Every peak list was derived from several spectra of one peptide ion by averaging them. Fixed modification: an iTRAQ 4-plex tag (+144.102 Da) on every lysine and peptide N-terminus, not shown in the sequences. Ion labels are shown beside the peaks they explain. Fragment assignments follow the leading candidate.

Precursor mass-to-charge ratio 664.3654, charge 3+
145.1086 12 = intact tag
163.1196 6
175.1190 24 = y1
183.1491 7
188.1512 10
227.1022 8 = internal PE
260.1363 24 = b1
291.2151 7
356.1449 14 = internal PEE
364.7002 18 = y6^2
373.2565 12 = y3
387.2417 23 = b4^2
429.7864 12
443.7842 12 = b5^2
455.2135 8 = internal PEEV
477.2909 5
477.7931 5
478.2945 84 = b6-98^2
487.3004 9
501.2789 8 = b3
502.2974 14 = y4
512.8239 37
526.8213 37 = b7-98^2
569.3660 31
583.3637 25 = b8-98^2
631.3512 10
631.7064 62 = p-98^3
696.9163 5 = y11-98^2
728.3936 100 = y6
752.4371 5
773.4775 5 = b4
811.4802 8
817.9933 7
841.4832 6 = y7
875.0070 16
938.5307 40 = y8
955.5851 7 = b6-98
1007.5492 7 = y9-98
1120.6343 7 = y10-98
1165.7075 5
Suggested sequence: DIQKLS[Phospho]PIPEEVVR
Probability: 0.99
Modifications: phosphorylation on S6; Chemical formula: C80[13C]6H148N21[15N]2O28P; Intensity explained: 76%; Stretches of unproven order: I2-Q3, P9-E10

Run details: Biological source: Mus musculus. Fragmentation = HCD.